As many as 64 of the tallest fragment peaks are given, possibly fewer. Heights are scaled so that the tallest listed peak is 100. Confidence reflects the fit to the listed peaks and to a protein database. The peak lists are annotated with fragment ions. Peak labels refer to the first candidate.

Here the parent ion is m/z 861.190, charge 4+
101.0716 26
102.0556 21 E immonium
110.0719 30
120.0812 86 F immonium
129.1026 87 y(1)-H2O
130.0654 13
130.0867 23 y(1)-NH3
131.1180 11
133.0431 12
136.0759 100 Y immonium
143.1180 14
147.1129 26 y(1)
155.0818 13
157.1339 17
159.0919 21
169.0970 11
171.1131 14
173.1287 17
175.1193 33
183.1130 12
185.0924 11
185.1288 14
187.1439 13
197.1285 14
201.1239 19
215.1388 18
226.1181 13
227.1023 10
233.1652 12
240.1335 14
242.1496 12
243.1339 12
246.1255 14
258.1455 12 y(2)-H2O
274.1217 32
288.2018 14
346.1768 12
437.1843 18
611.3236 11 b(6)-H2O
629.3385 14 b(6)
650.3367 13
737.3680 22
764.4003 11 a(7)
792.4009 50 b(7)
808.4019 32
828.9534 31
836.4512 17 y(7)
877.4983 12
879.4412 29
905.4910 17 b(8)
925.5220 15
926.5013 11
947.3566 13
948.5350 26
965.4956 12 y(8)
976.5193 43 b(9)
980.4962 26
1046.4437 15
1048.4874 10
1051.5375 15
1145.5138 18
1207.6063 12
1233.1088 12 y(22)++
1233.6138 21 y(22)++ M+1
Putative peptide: NRGTVTYIAPPGNYDTSDVVLELEFEGVKEK with an M+1 precursor, 90%
Mods: none
Theoretical neutral mass: 3439.7147 Da
Bonds covered: 7 of 30
Protein match: V-type proton ATPase catalytic subunit A (ATP6V1A, P38606)
Protein positions: 172-202
Stretches of unproven order: N1-T6, P10-L23, F25-E30

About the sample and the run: Taxonomy: Homo sapiens. Experimental condition: material: peripheral blood mononuclear cells; treatment: inflammatory stimulation; extract: cytoplasmic protein fraction; method: Q Exactive, shotgun LC-MS/MS. Protease used: trypsin. Tandem mass spectra were obtained by HCD.